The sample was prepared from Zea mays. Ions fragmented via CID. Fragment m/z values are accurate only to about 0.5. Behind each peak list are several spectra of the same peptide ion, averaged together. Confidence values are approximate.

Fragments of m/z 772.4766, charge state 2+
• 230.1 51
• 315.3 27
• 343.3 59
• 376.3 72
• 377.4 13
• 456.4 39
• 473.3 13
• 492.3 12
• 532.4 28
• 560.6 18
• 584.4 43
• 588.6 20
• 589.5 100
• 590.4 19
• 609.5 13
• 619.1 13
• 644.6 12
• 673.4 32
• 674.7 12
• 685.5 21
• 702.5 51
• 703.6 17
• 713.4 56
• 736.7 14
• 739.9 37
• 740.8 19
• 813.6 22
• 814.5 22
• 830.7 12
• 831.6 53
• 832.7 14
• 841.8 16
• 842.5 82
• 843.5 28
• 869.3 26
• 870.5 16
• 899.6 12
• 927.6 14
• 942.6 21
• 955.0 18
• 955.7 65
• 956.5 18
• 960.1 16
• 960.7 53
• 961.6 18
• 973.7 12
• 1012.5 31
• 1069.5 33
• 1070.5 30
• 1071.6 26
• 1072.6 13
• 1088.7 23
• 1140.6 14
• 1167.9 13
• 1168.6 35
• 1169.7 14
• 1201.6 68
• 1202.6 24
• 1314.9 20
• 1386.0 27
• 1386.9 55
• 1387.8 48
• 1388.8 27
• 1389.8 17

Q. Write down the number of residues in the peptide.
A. It has 10 residues.

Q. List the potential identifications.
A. [+229.1629]-ILQEEIGGVK[+229.1629] (firm, 99%)

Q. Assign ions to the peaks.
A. a1+ (315.3); b1+ (343.3); y1+ (376.3); y1+ isotope (377.4); b2+ (456.4); y3+ (532.4); b3+ (584.4); y4+ (589.5); y4+ isotope (590.4); a4+ or y5-NH3+ (685.5); y5+ (702.5); y5+ isotope (703.6); b4+ (713.4); y6-H2O+ (813.6); y6-NH3+ or a5+ (814.5); y6+ (831.6); y6+ isotope (832.7); b5+ (842.5); b5+ isotope (843.5); a6+ (927.6); y7-H2O+ (942.6); b6+ (955.7); b6+ isotope (956.5); y7+ (960.7); y7+ isotope (961.6); b7+ (1012.5); b8+ (1069.5); y8+ (1088.7); b9+ (1168.6); b9+ isotope (1169.7); y9+ (1201.6); y9+ isotope (1202.6)